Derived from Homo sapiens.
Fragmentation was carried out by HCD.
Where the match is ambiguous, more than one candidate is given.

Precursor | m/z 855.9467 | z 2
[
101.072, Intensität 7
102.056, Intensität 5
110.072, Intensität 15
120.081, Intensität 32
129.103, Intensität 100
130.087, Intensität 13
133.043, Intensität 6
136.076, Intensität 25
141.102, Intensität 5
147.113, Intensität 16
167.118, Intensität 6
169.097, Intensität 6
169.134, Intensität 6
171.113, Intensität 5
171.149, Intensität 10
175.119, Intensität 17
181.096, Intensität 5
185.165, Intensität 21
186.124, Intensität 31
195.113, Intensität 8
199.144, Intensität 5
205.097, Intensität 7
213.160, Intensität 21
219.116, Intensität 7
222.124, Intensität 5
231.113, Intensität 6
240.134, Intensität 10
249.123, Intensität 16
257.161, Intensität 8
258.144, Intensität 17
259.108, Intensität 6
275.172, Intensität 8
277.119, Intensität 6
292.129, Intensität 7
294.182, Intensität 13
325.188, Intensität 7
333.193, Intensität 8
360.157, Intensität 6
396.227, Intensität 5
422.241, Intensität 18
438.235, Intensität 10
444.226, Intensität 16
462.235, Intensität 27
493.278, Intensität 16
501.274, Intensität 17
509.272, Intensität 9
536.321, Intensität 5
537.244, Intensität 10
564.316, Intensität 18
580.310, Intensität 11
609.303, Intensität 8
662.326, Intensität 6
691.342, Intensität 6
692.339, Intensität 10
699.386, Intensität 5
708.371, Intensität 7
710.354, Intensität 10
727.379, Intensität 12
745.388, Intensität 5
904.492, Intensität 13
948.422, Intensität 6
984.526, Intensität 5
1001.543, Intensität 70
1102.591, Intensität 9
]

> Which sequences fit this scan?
{"FGKEFTPPVQAAYQK": "99%"}

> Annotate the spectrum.
mz,ion
101.072,imm(Q)
102.056,imm(E)
120.081,imm(F)
129.103,y1-18
130.087,y1-17
136.076,imm(Y)
147.113,y1
167.118,internal PP-28
186.124,internal GK
195.113,internal PP
205.097,b2
231.113,internal FT-18
249.123,internal FT
257.161,y2-18
258.144,y2-17
259.108,internal EF-18
275.172,y2
277.119,internal EF
292.129,internal YQ
294.182,internal PPV
325.188,internal PVQ
333.193,b3
396.227,internal PVQA
422.241,internal PPVQ
438.235,y3
444.226,b4-18
462.235,b4
493.278,internal PPVQA
501.274,y9^2
509.272,y4
564.316,internal PPVQAA
580.310,y5
609.303,b5
691.342,y6-17
692.339,b6-18
708.371,y6
710.354,b6
745.388,y13-17^2
904.492,y8
1001.543,y9
1102.591,y10

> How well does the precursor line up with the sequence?
The calculated m/z comes out at 855.9461, for an error of +0.7 ppm.

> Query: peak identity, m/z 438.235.
m/z 438.235, ion y3, the last 3 residues (YQK), charge 1+.

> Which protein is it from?
Hemoglobin subunit beta (HBB, P68871), residues 119 to 133.

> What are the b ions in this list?
b2, b3, b4, b5 and b6.